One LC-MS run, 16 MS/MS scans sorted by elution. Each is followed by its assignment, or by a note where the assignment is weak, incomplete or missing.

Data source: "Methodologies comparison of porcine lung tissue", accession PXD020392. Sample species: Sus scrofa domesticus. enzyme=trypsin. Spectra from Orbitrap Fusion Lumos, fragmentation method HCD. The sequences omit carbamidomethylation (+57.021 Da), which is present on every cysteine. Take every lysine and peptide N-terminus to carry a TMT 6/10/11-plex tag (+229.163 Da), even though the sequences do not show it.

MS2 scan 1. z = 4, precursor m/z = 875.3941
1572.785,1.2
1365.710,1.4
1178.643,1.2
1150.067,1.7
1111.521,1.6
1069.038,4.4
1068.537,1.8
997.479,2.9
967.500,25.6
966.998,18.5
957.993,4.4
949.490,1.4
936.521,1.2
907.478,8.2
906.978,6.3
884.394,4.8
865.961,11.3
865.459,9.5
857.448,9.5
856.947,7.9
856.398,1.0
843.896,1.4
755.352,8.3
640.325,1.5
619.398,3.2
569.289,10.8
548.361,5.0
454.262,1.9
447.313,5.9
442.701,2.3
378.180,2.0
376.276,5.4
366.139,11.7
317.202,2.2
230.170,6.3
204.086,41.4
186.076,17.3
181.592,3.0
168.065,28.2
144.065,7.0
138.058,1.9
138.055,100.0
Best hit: SHDADELNATAK carrying about 1769 Da of N-glycan of unsettled composition (90%)
Identified fragments:
138.055	ox HexNAc fragment
144.065	ox HexNAc fragment
168.065	ox HexNAc-2H2O
186.076	ox HexNAc-H2O
204.086	ox HexNAc
230.170	whole tag
317.202	b1
366.139	ox HexHexNAc
376.276	y1
378.180	b5^2+
442.701	b6^2+
447.313	y2
454.262	b2
548.361	y3
569.289	b3
619.398	y4
640.325	b4
755.352	b5
856.398	a6
865.459	Y0^2+
865.961	Y0^2+ isotope
884.394	b6
966.998	Y1^2+
967.500	Y1^2+ isotope
997.479	b7
1068.537	Y2^2+
1069.038	Y2^2+ isotope
1111.521	b8

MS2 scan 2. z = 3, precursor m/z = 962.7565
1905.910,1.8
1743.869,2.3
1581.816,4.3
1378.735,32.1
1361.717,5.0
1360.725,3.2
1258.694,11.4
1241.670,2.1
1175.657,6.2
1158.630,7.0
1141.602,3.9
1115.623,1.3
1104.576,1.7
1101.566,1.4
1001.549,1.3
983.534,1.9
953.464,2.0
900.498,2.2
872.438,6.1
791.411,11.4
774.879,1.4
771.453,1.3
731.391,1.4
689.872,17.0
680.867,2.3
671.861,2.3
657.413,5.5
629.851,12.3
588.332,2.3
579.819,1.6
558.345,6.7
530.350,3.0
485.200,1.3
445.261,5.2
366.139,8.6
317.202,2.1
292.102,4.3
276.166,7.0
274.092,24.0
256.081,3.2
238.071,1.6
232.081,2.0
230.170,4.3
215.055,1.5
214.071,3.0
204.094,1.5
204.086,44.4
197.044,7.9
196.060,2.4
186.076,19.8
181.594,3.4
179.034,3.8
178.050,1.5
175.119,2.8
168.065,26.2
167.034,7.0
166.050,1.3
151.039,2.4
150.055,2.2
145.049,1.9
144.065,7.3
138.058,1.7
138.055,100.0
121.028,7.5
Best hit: SQLVN(HexNAc3Hex5NeuAc1)ETR (90%)
Mods: an N-glycan of composition HexNAc3Hex5NeuAc1 on N5
Monoisotopic mass: 2885.2485 Da
Bonds covered: 7 of 7
Identified fragments:
138.055	ox HexNAc fragment
144.065	ox HexNAc fragment
168.065	ox HexNAc-2H2O
175.119	y1
186.076	ox HexNAc-H2O
204.086	ox HexNAc
230.170	whole tag
274.092	ox NeuAc-H2O
276.166	y2
292.102	ox NeuAc
317.202	b1
366.139	ox HexHexNAc
445.261	b2
530.350	a3
558.345	b3
588.332	Y0^2+
657.413	b4
689.872	Y1^2+
771.453	b5
791.411	Y2^2+
872.438	Y3^2+
900.498	b6
953.464	Y4^2+
983.534	b7-H2O
1001.549	b7
1175.657	Y0
1378.735	Y1
1581.816	Y2
1743.869	Y3
1905.910	Y4

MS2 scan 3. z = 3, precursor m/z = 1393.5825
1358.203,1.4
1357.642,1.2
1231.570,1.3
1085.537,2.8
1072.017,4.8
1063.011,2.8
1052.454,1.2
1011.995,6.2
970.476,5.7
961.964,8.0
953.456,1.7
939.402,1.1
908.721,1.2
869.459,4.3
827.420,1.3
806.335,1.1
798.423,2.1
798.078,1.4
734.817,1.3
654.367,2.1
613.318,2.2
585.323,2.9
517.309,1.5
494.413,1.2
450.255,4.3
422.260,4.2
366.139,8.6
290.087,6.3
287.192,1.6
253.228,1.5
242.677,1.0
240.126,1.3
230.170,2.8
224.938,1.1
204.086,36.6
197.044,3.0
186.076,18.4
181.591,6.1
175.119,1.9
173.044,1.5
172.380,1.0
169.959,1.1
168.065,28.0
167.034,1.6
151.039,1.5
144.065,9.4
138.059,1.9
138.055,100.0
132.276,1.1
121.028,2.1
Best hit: GYYNQSEAGSHTLQR plus an N-glycan near 2239 Da; its composition is open (90%)
Identified fragments:
138.055	ox HexNAc fragment
144.065	ox HexNAc fragment
168.065	ox HexNAc-2H2O
175.119	y1
186.076	ox HexNAc-H2O
204.086	ox HexNAc
230.170	whole tag
287.192	b1
366.139	ox HexHexNAc
422.260	a2
450.255	b2
517.309	y4
585.323	a3
613.318	b3
654.367	y5
798.423	y7
869.459	y8
970.476	Y0^2+
1072.017	Y1^2+
1085.537	y10

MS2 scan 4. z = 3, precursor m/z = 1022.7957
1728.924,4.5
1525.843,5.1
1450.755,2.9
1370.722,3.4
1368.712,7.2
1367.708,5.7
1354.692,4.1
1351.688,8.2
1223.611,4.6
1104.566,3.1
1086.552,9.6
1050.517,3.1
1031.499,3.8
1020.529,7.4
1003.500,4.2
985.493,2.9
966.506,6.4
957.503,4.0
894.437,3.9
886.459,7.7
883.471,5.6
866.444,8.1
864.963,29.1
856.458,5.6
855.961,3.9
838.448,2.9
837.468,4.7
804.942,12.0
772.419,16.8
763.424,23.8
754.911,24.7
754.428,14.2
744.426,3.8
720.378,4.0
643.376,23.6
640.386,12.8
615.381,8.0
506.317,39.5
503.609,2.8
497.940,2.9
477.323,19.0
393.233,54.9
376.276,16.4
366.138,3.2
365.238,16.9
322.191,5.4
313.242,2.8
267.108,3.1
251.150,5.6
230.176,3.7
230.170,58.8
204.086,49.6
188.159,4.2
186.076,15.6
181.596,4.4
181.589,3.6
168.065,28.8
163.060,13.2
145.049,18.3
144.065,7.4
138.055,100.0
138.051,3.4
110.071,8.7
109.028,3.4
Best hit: YIHEN(HexNAc2Hex7)YTK (90%)
Mods: an N-glycan of composition HexNAc2Hex7 on N5
Monoisotopic mass: 3065.3627 Da
Bonds covered: 7 of 7
Identified fragments:
110.071	immonium H
138.055	ox HexNAc fragment
144.065	ox HexNAc fragment
168.065	ox HexNAc-2H2O
186.076	ox HexNAc-H2O
204.086	ox HexNAc
230.170	whole tag
251.150	internal IH
267.108	internal HE
322.191	b3^2+
365.238	a1
366.138	ox HexHexNAc
376.276	y1
393.233	b1
477.323	y2
506.317	b2
615.381	a3
640.386	y3
643.376	b3
744.426	a4
754.428	y4
763.424	Y0^2+
772.419	b4
864.963	Y1^2+
866.444	y5-NH3
883.471	y5
886.459	b5
966.506	Y2^2+
1003.500	y6-NH3
1020.529	y6
1525.843	Y0
1728.924	Y1

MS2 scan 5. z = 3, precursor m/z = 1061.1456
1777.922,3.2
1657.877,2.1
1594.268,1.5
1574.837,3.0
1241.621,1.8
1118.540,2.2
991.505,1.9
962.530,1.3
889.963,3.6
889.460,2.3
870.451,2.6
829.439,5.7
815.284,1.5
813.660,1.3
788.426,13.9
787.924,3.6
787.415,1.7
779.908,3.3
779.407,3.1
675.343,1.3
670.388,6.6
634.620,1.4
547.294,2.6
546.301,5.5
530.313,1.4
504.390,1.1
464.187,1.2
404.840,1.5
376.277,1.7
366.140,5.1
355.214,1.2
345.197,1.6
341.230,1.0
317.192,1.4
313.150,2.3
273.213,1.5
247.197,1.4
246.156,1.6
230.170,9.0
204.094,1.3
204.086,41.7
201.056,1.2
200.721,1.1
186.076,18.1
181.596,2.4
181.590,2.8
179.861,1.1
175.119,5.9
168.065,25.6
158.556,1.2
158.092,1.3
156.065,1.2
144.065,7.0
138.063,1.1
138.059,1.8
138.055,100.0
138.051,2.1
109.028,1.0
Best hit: NISQDLETQAAR carrying about 1607 Da of N-glycan of unsettled composition (90%)
Identified fragments:
138.055	ox HexNAc fragment
144.065	ox HexNAc fragment
158.092	y1-NH3
168.065	ox HexNAc-2H2O
175.119	y1
186.076	ox HexNAc-H2O
204.086	ox HexNAc
230.170	whole tag
246.156	y2
317.192	y3
366.140	ox HexHexNAc
546.301	y5
675.343	y6
787.415	b5
787.924	Y0^2+
788.426	y7
889.460	Y1^2+
889.963	Y1^2+ isotope
1118.540	y10
1241.621	b9-NH3
1574.837	Y0
1777.922	Y1

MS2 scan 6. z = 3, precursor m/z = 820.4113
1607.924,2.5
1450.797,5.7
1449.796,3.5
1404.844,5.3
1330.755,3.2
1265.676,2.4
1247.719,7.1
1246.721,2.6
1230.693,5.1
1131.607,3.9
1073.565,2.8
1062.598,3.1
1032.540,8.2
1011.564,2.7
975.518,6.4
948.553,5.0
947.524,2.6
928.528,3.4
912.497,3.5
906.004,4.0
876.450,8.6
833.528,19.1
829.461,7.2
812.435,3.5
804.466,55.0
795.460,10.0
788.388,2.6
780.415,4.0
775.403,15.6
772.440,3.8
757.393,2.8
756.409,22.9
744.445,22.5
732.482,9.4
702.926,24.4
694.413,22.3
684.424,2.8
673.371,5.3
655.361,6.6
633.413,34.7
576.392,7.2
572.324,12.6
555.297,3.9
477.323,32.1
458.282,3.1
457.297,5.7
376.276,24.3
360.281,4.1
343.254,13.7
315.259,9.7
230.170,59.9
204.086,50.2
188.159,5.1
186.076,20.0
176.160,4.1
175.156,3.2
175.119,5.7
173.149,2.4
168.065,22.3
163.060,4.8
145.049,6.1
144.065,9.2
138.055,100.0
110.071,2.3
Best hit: LN(HexNAc2Hex4)DTVGVTK (90%)
Mods: an N-glycan of composition HexNAc2Hex4 on N2
Monoisotopic mass: 2458.2090 Da
Bonds covered: 8 of 8
Identified fragments:
138.055	ox HexNAc fragment
144.065	ox HexNAc fragment
168.065	ox HexNAc-2H2O
186.076	ox HexNAc-H2O
204.086	ox HexNAc
230.170	whole tag
315.259	a1
343.254	b1
376.276	y1
457.297	b2
477.323	y2
555.297	b3-NH3
572.324	b3
576.392	y3
633.413	y4
655.361	b4-H2O
673.371	b4
702.926	Y0^2+
732.482	y5
744.445	a5
772.440	b5
804.466	Y1^2+
812.435	b6-NH3
829.461	b6
833.528	y6
906.004	Y2^2+
928.528	b7
948.553	y7
1011.564	b8-H2O
1062.598	y8
1404.844	Y0
1607.924	Y1

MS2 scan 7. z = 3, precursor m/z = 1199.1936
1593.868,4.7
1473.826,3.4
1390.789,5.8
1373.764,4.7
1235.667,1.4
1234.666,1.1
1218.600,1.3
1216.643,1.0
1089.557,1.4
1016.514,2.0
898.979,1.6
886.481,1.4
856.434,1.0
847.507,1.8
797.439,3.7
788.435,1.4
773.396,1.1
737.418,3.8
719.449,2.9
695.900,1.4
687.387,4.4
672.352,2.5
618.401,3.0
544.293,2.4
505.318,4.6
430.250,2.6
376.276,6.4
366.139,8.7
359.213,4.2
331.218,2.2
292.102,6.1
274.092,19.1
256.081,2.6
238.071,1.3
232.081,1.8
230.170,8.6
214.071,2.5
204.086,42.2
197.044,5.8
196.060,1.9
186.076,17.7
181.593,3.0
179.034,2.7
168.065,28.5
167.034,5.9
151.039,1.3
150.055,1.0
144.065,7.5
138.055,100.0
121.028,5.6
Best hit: EAN(HexNAc4Hex5NeuAc2)QTLEK (90%)
Mods: an N-glycan of composition HexNAc4Hex5NeuAc2 on N3
Monoisotopic mass: 3594.5594 Da
Bonds covered: 7 of 7
Identified fragments:
138.055	ox HexNAc fragment
144.065	ox HexNAc fragment
168.065	ox HexNAc-2H2O
186.076	ox HexNAc-H2O
204.086	ox HexNAc
230.170	whole tag
274.092	ox NeuAc-H2O
292.102	ox NeuAc
331.218	a1
359.213	b1
366.139	ox HexHexNAc
376.276	y1
430.250	b2
505.318	y2
544.293	b3
618.401	y3
672.352	b4
695.900	Y0^2+
719.449	y4
773.396	b5
797.439	Y1^2+
847.507	y5
886.481	b6
898.979	Y2^2+
1390.789	Y0
1593.868	Y1

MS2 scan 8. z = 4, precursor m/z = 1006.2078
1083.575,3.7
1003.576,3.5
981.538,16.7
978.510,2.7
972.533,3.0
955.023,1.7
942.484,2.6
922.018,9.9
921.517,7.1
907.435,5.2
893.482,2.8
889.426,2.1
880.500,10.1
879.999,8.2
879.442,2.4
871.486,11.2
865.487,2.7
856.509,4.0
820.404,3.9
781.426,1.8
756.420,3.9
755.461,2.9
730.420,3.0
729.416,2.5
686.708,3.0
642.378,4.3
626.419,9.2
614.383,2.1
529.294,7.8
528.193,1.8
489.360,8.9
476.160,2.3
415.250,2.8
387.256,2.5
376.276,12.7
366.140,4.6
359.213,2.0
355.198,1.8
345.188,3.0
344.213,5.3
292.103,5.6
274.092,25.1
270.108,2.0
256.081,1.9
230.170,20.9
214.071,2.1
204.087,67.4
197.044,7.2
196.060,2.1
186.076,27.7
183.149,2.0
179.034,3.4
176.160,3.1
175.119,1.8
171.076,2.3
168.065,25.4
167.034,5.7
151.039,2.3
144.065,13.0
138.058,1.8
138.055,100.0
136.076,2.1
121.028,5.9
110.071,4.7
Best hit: NANLNFTEHLK, glycosylated (about 2263 Da of glycan, composition uncertain) (90%)
Identified fragments:
110.071	immonium H
138.055	ox HexNAc fragment
144.065	ox HexNAc fragment
168.065	ox HexNAc-2H2O
186.076	ox HexNAc-H2O
204.087	ox HexNAc
230.170	whole tag
274.092	ox NeuAc-H2O
292.103	ox NeuAc
344.213	b1
366.140	ox HexHexNAc
376.276	y1
387.256	a2
415.250	b2
489.360	y2
528.193	ox Hex2HexNAc
529.294	b3
614.383	a4
626.419	y3
642.378	b4
755.461	y4
756.420	b5
856.509	y5
879.999	Y0^2+
880.500	Y0^2+ isotope
981.538	Y1^2+
1003.576	y6

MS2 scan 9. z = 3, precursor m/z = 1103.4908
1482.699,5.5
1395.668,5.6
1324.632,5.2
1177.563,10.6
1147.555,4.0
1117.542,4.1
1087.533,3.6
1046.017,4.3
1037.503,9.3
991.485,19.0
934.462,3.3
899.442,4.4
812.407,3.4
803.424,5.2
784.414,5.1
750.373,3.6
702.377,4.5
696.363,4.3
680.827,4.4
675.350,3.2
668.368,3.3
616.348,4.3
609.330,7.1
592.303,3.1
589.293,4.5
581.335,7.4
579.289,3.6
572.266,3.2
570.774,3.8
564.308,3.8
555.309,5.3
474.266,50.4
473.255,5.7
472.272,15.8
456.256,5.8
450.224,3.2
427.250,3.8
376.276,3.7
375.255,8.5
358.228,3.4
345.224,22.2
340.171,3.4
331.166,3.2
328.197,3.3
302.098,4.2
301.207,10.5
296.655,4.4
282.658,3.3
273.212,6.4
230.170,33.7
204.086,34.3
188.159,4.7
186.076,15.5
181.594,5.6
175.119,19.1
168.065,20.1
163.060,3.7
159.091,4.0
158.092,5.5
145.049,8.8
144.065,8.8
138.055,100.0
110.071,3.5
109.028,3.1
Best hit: AGN(HexNAc2Hex5)HSAFWGMTLDEGIR picked at isotope +1 (90%)
Mods: an N-glycan of composition HexNAc2Hex5 on N3
Monoisotopic mass: 3306.4435 Da
Bonds covered: 15 of 16
Identified fragments:
110.071	immonium H
138.055	ox HexNAc fragment
144.065	ox HexNAc fragment
158.092	y1-NH3
159.091	immonium W
168.065	ox HexNAc-2H2O
175.119	y1
186.076	ox HexNAc-H2O
204.086	ox HexNAc
230.170	whole tag
273.212	a1
296.655	b4-NH3^2+
301.207	b1
302.098	internal DEG
328.197	y3-NH3
340.171	b5-NH3^2+
345.224	y3
358.228	b2
456.256	y4-H2O
472.272	b3
474.266	y4
570.774	b9-NH3^2+
572.266	y5-NH3
579.289	b9^2+
581.335	a4
589.293	y5
592.303	b4-NH3
609.330	b4
668.368	a5
696.363	b5
702.377	y6
750.373	b6-NH3
803.424	y7
934.462	y8
991.485	y9
1046.017	Y0^2+
1147.555	Y1^2+
1177.563	y10
1324.632	y11
1395.668	y12
1482.699	y13

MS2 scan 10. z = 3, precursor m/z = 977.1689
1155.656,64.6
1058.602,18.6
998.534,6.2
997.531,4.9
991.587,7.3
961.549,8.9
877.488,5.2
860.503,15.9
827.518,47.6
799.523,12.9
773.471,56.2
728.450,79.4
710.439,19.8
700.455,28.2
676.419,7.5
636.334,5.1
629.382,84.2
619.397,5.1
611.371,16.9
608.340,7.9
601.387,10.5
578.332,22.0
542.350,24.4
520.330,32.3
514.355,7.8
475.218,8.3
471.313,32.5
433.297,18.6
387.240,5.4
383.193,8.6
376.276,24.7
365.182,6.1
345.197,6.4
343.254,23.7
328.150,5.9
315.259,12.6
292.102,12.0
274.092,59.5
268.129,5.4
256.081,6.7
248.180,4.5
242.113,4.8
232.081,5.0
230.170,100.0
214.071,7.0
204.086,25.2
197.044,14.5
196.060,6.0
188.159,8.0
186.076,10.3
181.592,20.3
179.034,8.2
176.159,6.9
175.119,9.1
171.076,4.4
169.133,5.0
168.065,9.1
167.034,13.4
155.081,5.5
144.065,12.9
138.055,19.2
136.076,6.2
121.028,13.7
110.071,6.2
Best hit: LQASVVPPTSPGVSGK, carrying O-linked sugar of composition HexNAc1Hex1NeuAc2 (+947.323 Da) at an undetermined site (90%)
Identified fragments:
138.055	ox HexNAc fragment
144.065	ox HexNAc fragment
155.081	internal PG
168.065	ox HexNAc-2H2O
186.076	ox HexNAc-H2O
204.086	ox HexNAc
230.170	whole tag
242.113	internal SPG
274.092	ox NeuAc-H2O
292.102	ox NeuAc
315.259	a1
343.254	b1
376.276	y1
383.193	internal PPTS
387.240	y6^2+
433.297	y2
471.313	b2
514.355	a3
520.330	y3
542.350	b3
578.332	y10^2+
601.387	y4-H2O
611.371	b4-H2O
619.397	y4
629.382	b4
676.419	y5
700.455	a5
710.439	b5-H2O
728.450	b5
773.471	y6
799.523	a6
827.518	b6
860.503	y7
961.549	y8
991.587	Y0^2+
1058.602	y9
1155.656	y10

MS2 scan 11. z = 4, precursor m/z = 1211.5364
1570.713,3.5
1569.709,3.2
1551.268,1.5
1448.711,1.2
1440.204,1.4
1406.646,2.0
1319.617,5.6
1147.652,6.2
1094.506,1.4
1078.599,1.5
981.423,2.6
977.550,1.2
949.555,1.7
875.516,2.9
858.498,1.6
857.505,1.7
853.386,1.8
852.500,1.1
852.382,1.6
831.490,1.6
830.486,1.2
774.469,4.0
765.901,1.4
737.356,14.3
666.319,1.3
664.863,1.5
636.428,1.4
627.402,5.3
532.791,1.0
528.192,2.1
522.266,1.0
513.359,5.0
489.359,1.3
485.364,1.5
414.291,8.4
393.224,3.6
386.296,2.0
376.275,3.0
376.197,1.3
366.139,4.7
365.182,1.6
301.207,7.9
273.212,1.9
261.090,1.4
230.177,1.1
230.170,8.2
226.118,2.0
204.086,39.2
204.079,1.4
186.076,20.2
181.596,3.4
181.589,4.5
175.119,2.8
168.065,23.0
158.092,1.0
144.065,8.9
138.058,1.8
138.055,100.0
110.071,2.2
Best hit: unidentified

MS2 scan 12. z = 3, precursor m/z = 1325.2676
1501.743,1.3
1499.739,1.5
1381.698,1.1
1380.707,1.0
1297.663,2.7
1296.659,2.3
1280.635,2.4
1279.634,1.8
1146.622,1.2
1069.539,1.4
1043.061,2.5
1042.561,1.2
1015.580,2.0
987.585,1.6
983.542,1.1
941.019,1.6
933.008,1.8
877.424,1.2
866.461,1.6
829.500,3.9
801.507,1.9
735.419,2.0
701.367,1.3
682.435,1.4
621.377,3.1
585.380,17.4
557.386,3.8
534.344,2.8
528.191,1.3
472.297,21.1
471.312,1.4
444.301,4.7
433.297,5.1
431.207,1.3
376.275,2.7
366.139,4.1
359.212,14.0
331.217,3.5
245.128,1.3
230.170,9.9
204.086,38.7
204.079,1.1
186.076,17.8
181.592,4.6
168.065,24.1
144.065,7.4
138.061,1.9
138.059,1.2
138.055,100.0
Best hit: ELLPFWMNSTGK carrying about 2093 Da of N-glycan of unsettled composition (90%)
Identified fragments:
138.055	ox HexNAc fragment
144.065	ox HexNAc fragment
168.065	ox HexNAc-2H2O
186.076	ox HexNAc-H2O
204.086	ox HexNAc
230.170	whole tag
245.128	internal PF
331.217	a1
359.212	b1
366.139	ox HexHexNAc
376.275	y1
431.207	internal PFW
433.297	y2
444.301	a2
472.297	b2
528.191	ox Hex2HexNAc
534.344	y3
557.386	a3
585.380	b3
621.377	y4
682.435	b4
735.419	y5
801.507	a5
829.500	b5
866.461	y6
941.019	Y0^2+
987.585	a6
1015.580	b6
1042.561	Y1^2+
1043.061	Y1^2+ isotope
1146.622	b7
1279.634	y9-NH3
1280.635	y9-NH3 isotope
1296.659	y9
1297.663	y9 isotope

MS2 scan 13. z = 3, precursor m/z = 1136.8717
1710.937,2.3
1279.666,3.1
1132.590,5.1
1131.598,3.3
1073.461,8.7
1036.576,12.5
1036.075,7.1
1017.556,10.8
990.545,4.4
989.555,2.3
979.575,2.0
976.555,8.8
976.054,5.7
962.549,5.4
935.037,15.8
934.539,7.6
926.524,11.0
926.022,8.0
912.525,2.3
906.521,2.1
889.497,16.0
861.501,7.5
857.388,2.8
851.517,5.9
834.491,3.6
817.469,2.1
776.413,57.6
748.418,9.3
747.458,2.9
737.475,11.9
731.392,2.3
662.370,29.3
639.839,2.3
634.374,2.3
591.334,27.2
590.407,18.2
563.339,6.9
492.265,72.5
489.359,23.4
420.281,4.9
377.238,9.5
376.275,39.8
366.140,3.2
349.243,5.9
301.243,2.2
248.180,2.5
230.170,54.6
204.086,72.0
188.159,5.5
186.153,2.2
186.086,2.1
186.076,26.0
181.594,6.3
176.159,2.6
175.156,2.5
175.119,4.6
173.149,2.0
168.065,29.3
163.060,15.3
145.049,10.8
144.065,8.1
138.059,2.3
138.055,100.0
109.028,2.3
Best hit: FDVANIQN(HexNAc2Hex7)FTLK (90%)
Mods: an N-glycan of composition HexNAc2Hex7 on N8
Monoisotopic mass: 3407.5894 Da
Bonds covered: 11 of 11
Identified fragments:
138.055	ox HexNAc fragment
144.065	ox HexNAc fragment
168.065	ox HexNAc-2H2O
186.076	ox HexNAc-H2O
186.086	internal AN
204.086	ox HexNAc
230.170	whole tag
349.243	a1
366.140	ox HexHexNAc
376.275	y1
377.238	b1
489.359	y2
492.265	b2
563.339	a3
590.407	y3
591.334	b3
634.374	a4
662.370	b4
737.475	y4
748.418	a5
776.413	b5
834.491	y5-NH3
851.517	y5
861.501	a6
889.497	b6
934.539	Y0^2+
935.037	Y0^2+ isotope
962.549	y6-NH3
979.575	y6
989.555	a7
1017.556	b7
1036.075	Y1^2+
1036.576	Y1^2+ isotope
1131.598	b8

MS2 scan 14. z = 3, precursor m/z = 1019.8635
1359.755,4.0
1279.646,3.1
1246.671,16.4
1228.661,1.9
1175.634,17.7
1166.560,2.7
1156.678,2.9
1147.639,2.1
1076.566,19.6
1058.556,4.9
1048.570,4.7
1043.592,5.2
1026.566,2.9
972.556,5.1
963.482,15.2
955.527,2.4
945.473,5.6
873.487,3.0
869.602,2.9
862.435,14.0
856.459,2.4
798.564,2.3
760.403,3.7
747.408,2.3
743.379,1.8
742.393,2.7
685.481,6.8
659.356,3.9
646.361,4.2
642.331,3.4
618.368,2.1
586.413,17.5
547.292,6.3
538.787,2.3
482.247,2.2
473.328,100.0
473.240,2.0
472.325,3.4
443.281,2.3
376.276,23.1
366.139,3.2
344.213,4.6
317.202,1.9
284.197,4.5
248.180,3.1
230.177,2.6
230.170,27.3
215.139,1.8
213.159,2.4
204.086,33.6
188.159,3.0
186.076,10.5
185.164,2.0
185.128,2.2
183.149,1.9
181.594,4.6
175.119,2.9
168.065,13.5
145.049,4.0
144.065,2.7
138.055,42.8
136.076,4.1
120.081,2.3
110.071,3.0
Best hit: unassigned

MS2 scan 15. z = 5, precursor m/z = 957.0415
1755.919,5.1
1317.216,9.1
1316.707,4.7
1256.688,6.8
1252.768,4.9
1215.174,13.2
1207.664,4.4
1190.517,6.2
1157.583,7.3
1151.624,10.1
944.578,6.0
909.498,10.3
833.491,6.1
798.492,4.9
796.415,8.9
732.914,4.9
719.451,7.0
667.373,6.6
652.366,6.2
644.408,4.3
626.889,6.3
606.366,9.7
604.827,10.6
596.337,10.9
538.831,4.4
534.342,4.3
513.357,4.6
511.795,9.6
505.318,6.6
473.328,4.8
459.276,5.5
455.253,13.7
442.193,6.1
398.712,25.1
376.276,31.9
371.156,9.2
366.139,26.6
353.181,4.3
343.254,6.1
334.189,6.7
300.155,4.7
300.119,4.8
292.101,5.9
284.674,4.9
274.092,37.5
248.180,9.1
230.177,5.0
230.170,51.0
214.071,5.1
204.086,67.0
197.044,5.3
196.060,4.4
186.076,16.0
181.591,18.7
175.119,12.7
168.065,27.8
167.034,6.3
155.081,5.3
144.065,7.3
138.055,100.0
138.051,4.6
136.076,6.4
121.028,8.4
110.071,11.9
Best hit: GATHAEILEGLQFNLTEK carrying about 2352 Da of N-glycan of unsettled composition (90%)
Identified fragments:
110.071	immonium H
138.055	ox HexNAc fragment
144.065	ox HexNAc fragment
168.065	ox HexNAc-2H2O
186.076	ox HexNAc-H2O
204.086	ox HexNAc
230.170	whole tag
274.092	ox NeuAc-H2O
292.101	ox NeuAc
300.155	internal LEG
334.189	b5^2+
366.139	ox HexHexNAc
376.276	y1
398.712	b6^2+
455.253	b7^2+
459.276	b3
505.318	y2
511.795	b8^2+
596.337	b4
604.827	b10^2+
606.366	y3
652.366	b11-H2O^2+
667.373	b5
719.451	y4
796.415	b6
833.491	y5
909.498	b7
1151.624	b9
1215.174	Y0^2+
1316.707	Y1^2+
1317.216	Y1^2+ isotope

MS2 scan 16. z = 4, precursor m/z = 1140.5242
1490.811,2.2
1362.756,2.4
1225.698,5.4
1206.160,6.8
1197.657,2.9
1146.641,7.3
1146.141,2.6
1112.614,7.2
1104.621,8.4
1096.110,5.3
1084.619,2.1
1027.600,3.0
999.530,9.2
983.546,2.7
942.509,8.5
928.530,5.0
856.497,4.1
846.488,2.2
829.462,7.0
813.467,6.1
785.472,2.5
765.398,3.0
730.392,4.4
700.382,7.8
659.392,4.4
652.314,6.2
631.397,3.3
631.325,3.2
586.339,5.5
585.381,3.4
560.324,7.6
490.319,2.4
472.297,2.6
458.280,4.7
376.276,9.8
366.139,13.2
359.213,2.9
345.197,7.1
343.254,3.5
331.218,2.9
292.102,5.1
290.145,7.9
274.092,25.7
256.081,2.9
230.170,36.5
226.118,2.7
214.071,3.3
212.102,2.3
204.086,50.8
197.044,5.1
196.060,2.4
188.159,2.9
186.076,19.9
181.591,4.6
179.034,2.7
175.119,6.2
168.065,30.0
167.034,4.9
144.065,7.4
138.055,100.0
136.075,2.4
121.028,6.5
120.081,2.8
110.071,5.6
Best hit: DLQNLEGILHQVENK carrying about 2351 Da of N-glycan of unsettled composition (90%)
Identified fragments:
110.071	immonium H
138.055	ox HexNAc fragment
144.065	ox HexNAc fragment
168.065	ox HexNAc-2H2O
186.076	ox HexNAc-H2O
204.086	ox HexNAc
230.170	whole tag
345.197	b1
366.139	ox HexHexNAc
376.276	y1
458.280	b2
490.319	y2
586.339	b3
700.382	b4
785.472	a5
813.467	b5
829.462	y5-NH3
846.488	y5
942.509	b6
983.546	y6
999.530	b7
1084.619	a8
1104.621	Y0^2+
1112.614	b8
1206.160	Y1^2+
1225.698	b9
1362.756	b10
1490.811	b11